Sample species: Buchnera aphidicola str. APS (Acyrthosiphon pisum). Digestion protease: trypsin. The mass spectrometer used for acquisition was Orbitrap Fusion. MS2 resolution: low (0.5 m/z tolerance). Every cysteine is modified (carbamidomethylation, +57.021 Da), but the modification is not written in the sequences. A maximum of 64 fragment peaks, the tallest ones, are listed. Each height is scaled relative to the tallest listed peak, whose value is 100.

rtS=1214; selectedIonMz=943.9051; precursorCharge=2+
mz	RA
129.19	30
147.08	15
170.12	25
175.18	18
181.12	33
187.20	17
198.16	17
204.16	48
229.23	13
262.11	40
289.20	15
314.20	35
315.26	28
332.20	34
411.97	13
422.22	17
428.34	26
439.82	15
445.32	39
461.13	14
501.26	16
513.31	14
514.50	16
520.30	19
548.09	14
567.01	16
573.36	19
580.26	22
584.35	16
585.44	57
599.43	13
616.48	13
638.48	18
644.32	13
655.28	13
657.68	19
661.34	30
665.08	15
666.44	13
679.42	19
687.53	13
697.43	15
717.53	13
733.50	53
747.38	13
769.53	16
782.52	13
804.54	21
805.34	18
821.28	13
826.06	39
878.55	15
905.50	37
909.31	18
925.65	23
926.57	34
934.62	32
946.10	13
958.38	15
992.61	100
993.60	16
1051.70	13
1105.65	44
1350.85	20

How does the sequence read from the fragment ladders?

The precursor appears at m/z 943.9051 with charge 2+; its neutral mass is 1885.796 Da.

In the y series, reading runs from the C-terminus and begins at water plus a proton (19.018):
y1 147.08: +128.06 = K/Q
y2 204.16: +57.08 = G
y3 332.20: +128.04 = K/Q
y4 445.32: +113.12 = L/I
y5 573.36: +128.04 = K/Q
y6 733.50: +160.14 = C(+57.02)
y7 804.54: +71.04 = A
y8 905.50: +100.96 = T
y9 992.61: +87.11 = S
y10 1105.65: +113.04 = L/I
y 1350.85: +245.20 = a mass that would fit M + N
Spacing between the final y ion and MH+: 535.95 = residues left unassigned

b series (read from the N-terminus; start 1.007, a proton):
b2 262.11: +261.10 = a mass that would fit C(+57.02) + T, or F + N, or M(+15.99) + N
b3 422.22: +160.11 = C(+57.02)

Joining the ladders at b 422.22 and y 1350.85: 114.74 = D

These singly charged ions give only part of the sequence: [261.10 Da]CD[245.20 Da]LSTAC(K/Q)L(K/Q)G(K/Q). Mass does not tell L from I, so L stands for either.

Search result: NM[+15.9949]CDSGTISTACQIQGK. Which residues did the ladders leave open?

Gap 261.10 -> NM[+15.9949] (261.078)
Gap 245.20 -> SGT (245.101)
Total: 1885.797 Da calculated, 1885.796 Da from the precursor.

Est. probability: 99%
Annotated peaks:
y1-18	129.19
y1	147.08
y2-17	187.20
y2	204.16
b2	262.11
y3-18	314.20
y3	332.20
b3	422.22
y4-17	428.34
y4	445.32
b4-17	520.30
y5	573.36
y6	733.50
y7	804.54
y8	905.50
precursor-18^2+	934.62
y9	992.61
y9 isotope	993.60
y10	1105.65
y13	1350.85